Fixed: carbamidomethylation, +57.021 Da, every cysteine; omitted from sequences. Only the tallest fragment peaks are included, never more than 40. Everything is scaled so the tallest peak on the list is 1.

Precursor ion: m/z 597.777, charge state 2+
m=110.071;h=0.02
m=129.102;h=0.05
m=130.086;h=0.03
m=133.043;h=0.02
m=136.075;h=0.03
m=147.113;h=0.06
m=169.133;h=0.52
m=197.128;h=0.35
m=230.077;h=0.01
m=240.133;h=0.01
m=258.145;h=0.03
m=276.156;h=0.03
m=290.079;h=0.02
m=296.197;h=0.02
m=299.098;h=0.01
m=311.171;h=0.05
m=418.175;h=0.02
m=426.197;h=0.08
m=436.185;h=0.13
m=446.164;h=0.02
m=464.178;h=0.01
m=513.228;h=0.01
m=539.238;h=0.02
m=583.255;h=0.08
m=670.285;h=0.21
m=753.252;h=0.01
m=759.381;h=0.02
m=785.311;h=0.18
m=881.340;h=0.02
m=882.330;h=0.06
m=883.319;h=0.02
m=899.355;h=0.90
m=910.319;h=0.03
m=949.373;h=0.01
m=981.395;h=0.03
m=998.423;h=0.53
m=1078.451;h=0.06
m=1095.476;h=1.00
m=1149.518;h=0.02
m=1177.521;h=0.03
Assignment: VPVNDSFCEK
Confidence: secure
Alternative assignments: none
PTMs: only the fixed ones
Elemental formula: C51H79N13O18S
Calculated mass: 1193.5387 Da
Bond coverage: 9 of 9
Neutral mass: 1193.539 Da
Interpreted peaks:
m=110.071;h=0.02 "unassigned"
m=129.102;h=0.05 "y1-H2O"
m=130.086;h=0.03 "y1-NH3"
m=133.043;h=0.02 "imm C(cam)"
m=136.075;h=0.03 "unassigned"
m=147.113;h=0.06 "y1"
m=169.133;h=0.52 "a2"
m=197.128;h=0.35 "b2"
m=230.077;h=0.01 "int. ND"
m=240.133;h=0.01 "unassigned"
m=258.145;h=0.03 "y2-H2O"
m=276.156;h=0.03 "y2"
m=290.079;h=0.02 "int. CE"
m=296.197;h=0.02 "b3"
m=299.098;h=0.01 "unassigned"
m=311.171;h=0.05 "int. PVN"
m=418.175;h=0.02 "y3-H2O"
m=426.197;h=0.08 "int. PVND"
m=436.185;h=0.13 "y3"
m=446.164;h=0.02 "unassigned"
m=464.178;h=0.01 "int. NDSF"
m=513.228;h=0.01 "int. PVNDS"
m=539.238;h=0.02 "y9-H2O++"
m=583.255;h=0.08 "y4"
m=670.285;h=0.21 "y5"
m=753.252;h=0.01 "unassigned"
m=759.381;h=0.02 "unassigned"
m=785.311;h=0.18 "y6"
m=881.340;h=0.02 "y7-H2O"
m=882.330;h=0.06 "y7-NH3"
m=883.319;h=0.02 "unassigned"
m=899.355;h=0.90 "y7"
m=910.319;h=0.03 "unassigned"
m=949.373;h=0.01 "unassigned"
m=981.395;h=0.03 "y8-NH3"
m=998.423;h=0.53 "y8"
m=1078.451;h=0.06 "y9-NH3"
m=1095.476;h=1.00 "y9"
m=1149.518;h=0.02 "unassigned"
m=1177.521;h=0.03 "unassigned"

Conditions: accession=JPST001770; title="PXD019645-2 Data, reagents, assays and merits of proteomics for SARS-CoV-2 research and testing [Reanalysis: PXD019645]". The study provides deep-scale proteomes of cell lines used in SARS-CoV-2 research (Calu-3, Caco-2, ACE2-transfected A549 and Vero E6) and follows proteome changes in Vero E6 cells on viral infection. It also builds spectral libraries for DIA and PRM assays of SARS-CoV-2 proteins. Proteins were proteolysed with trypsin. The peptides were measured on Orbitrap Fusion Lumos.